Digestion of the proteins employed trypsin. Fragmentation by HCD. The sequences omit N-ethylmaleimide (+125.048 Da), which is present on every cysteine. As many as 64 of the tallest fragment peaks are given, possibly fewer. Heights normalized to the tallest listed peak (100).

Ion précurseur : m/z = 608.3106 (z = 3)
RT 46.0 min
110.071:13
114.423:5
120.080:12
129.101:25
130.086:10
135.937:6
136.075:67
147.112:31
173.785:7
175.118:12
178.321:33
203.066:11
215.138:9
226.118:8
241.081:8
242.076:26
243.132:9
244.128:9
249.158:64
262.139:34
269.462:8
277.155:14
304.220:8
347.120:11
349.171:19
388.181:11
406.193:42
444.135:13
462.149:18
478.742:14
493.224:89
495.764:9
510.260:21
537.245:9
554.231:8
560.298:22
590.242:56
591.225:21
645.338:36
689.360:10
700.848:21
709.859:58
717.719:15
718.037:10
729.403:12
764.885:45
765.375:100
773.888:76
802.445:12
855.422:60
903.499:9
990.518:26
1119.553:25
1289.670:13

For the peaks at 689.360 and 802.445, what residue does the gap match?
The separation is 113.085, consistent with leucine or isoleucine (L/I) at residue mass 113.084.

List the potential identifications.
LYQEGLESTLEQERK (0.99)

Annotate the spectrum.
y1-H2O (129.101), y1-NH3 (130.086), immonium Y (136.075), y1 (147.112), int(TL) (215.138), int(LE) (243.132), a2 (249.158), b2 (277.155), y8++ (495.764), y11++ (645.338), y5 (689.360), y12-H2O++ (700.848), y12++ (709.859), y13-H2O++ (764.885), y13-NH3++ (765.375), y13++ (773.888), y6 (802.445), y14++ (855.422), y8 (990.518), y11 (1289.670)

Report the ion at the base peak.
For m/z 765.375, the assignment is y13-NH3++: the last 13 residues (QEGLESTLEQERK), charge 2+ after loss of ammonia.

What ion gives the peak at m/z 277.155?
You are looking at b2 at m/z 277.155, which corresponds to the first 2 residues (LY), charge 1+.

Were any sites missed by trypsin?
The sequence shows 1: after R14.

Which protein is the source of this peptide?
BY PROTMAP: gi|342319027|gb|EGU10979.1| Other/SCY1 protein kinase [Rhodotorula glutinis ATCC 204091] (FGENESH: predicted gene_14.87, A0A0K3CTW3, Rhodotorula toruloides), residues 1708 to 1722 (other genes whose proteins hold it: 2).